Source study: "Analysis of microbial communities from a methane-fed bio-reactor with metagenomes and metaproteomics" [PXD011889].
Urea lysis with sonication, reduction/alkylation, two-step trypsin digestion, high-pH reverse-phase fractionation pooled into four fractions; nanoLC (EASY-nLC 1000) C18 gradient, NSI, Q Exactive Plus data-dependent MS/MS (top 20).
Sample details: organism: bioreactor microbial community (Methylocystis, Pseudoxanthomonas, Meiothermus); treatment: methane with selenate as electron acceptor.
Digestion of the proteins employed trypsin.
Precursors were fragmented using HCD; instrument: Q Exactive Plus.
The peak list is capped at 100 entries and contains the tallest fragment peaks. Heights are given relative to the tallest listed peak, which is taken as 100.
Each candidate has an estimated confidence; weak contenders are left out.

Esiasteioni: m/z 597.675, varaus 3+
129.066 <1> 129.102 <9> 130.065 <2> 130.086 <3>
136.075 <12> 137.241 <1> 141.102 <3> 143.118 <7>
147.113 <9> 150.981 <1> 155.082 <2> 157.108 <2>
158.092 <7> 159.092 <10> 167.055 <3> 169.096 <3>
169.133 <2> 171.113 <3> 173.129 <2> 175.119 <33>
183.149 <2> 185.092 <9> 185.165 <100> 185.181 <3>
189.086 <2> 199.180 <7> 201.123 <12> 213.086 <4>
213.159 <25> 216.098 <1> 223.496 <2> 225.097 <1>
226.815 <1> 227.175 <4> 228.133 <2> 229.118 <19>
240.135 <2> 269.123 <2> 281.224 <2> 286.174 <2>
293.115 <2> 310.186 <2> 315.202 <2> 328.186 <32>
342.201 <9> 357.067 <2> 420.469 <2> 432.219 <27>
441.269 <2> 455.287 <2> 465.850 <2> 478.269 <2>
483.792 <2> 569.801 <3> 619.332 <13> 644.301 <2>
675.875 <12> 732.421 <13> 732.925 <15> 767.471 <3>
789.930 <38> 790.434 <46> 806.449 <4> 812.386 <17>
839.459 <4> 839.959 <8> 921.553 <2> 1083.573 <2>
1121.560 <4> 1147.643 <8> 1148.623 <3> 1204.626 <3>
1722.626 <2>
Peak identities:
ion	m/z
a2	185.165
y14++ 13C	790.434
y14++	789.930
y1	175.119
b3	328.186
y3	432.219
b2	213.159
int(DI)	229.118
y7	812.386
y13++ 13C	732.925
y13++	732.421
y11++	619.332
int(DI-CO)	201.123
y12++	675.875
int(PD-CO)	185.092
int(DII)	342.201
y15++ 13C	839.959
int(II-CO)	199.180
y1-NH3	158.092
int(GL-CO)	143.118
y10-NH3	1121.560
y15++	839.459
int(PD)	213.086
int(II)	227.175
int(PA-CO)	141.102
int(PA)	169.096
int(GL)	171.113
y10++	569.801
b4	441.269
y5	644.301
y1-H2O	157.108
Match: IVDIIVGLRPAPDQER (firm)
Calculated mass: 1790.0050 Da | Backbone bonds with an ion: 10 of 15 | Observed mass: 1790.003 Da